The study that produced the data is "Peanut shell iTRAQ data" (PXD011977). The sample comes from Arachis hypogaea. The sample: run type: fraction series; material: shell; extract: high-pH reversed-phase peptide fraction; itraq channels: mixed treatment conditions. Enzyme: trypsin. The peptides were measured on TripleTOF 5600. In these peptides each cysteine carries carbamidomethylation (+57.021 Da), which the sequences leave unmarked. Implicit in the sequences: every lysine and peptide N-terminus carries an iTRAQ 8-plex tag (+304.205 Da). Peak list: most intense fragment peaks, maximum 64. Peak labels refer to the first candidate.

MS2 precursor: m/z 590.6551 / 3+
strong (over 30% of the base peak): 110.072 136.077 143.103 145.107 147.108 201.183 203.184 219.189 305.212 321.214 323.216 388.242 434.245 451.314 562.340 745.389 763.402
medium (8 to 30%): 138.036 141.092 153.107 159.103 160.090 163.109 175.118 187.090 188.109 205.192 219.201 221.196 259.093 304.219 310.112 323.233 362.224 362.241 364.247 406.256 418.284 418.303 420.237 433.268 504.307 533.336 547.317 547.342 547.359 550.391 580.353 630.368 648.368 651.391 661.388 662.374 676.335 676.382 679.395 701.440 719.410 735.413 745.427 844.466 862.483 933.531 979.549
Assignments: 451.31 is y1; 580.35 is y2; 651.39 is y3; 418.30 is b1; 547.34 is b2; 676.38 is b3; 763.40 is b4; 862.48 is b5; 933.53 is b6; 562.34 is y2-H2O; 745.39 is b4-H2O; 844.47 is b5-H2O; 735.41 is a4; 305.21 is cleaved tag
Ranking: {"LEESVAGEAEK": "99%"}
Error: -13.2 ppm; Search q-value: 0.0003; Taxon: Arachis hypogaea; Neutral mass: 1768.943 Da